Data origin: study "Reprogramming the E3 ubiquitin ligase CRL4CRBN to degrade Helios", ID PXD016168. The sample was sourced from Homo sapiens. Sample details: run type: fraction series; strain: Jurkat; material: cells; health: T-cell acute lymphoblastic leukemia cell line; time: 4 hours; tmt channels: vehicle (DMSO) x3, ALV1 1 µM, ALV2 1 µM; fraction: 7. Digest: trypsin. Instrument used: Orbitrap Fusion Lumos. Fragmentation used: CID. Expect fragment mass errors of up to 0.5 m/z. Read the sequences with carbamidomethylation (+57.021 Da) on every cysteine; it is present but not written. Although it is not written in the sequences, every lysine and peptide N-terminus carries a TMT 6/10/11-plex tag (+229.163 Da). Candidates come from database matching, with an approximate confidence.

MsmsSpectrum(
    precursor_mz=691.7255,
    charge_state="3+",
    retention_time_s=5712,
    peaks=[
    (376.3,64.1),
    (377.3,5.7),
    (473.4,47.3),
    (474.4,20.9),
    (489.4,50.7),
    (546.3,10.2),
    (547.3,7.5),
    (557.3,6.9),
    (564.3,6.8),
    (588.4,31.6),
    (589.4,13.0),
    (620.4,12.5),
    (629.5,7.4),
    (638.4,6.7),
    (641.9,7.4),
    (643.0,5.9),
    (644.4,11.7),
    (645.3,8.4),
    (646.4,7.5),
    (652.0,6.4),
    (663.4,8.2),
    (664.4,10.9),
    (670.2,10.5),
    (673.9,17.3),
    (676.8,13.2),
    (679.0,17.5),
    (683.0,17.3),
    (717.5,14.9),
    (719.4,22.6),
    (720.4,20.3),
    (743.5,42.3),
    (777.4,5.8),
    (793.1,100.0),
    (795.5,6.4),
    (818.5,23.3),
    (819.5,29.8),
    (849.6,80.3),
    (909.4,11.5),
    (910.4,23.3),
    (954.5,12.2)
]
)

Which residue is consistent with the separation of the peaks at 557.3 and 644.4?
Measured gap 87.1 versus residue mass 87.0: a match to serine (S).

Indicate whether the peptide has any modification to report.
None.

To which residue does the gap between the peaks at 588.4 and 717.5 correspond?
They sit 129.1 apart, and that matches glutamate (E) (residue mass 129.0).

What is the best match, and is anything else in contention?
  QAQSPGGVSSEVEVLK - firm

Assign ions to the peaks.
y1 (376.3) | y1 isotope (377.3) | y6++ (473.4) | y2 (489.4) | b3 (557.3) | y3 (588.4) | y3 isotope (589.4) | b11-H2O++ (620.4) | y10++ (638.4) | b4 (644.4) | b12++ (679.0) | y4 (717.5) | b13++ (743.5) | b14++ (793.1) | b15++ (849.6) | b8 (954.5)

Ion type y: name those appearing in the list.
y1, y2, y3, y4, y6 and y10.